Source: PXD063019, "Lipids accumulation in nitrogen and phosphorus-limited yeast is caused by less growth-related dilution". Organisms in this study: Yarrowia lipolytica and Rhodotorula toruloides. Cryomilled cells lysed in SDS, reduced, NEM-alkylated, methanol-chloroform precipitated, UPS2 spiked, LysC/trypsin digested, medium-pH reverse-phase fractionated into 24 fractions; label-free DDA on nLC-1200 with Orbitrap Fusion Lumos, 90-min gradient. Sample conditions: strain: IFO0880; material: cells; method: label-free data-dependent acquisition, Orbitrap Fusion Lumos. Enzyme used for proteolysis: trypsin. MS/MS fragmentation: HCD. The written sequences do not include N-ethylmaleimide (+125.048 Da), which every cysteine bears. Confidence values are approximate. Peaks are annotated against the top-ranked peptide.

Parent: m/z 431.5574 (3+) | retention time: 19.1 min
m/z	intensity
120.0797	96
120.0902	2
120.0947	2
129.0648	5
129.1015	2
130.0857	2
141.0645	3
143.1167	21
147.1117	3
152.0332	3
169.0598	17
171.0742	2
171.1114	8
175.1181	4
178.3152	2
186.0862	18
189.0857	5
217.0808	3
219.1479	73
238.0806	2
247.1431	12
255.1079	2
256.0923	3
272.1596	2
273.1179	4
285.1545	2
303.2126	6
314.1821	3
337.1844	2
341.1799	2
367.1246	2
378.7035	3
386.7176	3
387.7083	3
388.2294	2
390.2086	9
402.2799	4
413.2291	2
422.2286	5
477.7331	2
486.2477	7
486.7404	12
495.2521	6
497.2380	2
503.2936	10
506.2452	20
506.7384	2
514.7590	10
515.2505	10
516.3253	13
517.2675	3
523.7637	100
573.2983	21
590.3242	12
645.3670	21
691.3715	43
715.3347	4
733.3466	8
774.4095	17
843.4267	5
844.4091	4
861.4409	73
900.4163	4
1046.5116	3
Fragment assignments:
mz,ion
147.11,y1
303.21,y2
402.28,y3
516.33,y4
645.37,y5
774.41,y6
387.71,y6²⁺
861.44,y7
495.25,y8²⁺
1046.51,y9
523.76,y9²⁺
573.30,y10²⁺
247.14,b2
129.10,y1-H2O
130.09,y1-NH3
314.18,y5-H2O²⁺
378.70,y6-H2O²⁺
843.43,y7-H2O
844.41,y7-NH3
486.25,y8-H2O²⁺
486.74,y8-NH3²⁺
514.76,y9-H2O²⁺
515.25,y9-NH3²⁺
219.15,a2
186.09,int(GQ)
189.09,int(SE-CO)
217.08,int(SE)
255.11,int(GQS-H2O)
273.12,int(GQS)
285.15,int(VGQ)
120.08,imm(F)
ID: FVGQSEENVRK (0.99)
Elemental formula: C55H89N17O19
Precursor mass error: -1.3 ppm
Explained intensity: 72%
Precursor neutral mass: 1291.650 Da
Residues whose order the peaks leave open: none